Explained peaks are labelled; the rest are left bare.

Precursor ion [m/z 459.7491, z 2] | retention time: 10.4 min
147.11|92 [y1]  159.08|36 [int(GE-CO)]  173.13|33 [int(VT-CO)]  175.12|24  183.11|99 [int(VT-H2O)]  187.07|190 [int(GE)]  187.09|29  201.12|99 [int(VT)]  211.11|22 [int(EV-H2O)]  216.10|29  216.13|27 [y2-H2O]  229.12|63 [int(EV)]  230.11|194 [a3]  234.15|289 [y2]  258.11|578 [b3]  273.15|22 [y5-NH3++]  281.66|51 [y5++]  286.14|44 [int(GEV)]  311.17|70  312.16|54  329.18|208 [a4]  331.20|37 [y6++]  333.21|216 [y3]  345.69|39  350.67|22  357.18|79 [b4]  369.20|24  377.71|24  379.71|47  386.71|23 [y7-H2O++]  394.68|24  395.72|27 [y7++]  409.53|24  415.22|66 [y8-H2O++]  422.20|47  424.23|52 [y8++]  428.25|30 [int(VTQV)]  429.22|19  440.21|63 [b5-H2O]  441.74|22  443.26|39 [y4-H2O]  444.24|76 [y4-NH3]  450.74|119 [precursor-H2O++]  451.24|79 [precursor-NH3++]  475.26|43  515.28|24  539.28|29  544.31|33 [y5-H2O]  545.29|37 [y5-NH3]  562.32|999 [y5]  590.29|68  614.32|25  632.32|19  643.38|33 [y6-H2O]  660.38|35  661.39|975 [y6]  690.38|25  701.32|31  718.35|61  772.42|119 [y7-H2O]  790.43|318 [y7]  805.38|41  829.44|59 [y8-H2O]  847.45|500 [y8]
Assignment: AGEVTQVSK [near certain]
Formula: C38H67N11O15; Mass error: +2.0 ppm; Explained intensity: 87%; Bond coverage: 7 of 8; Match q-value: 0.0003; Species: Toxoplasma gondii; Order not shown by the fragments: T5-Q6

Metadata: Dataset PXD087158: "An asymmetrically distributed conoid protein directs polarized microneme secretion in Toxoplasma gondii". Source species: Toxoplasma gondii ME49. Proximity-labelling proteomics in Toxoplasma gondii to map protein neighbourhoods of the inner conoid. CF5-TurboID samples were compared with cytosolic TurboID controls, and N- and C-terminal ICAT TurboID fusions were compared with matching controls, with two to three biological replicates each. Proteolysis: trypsin.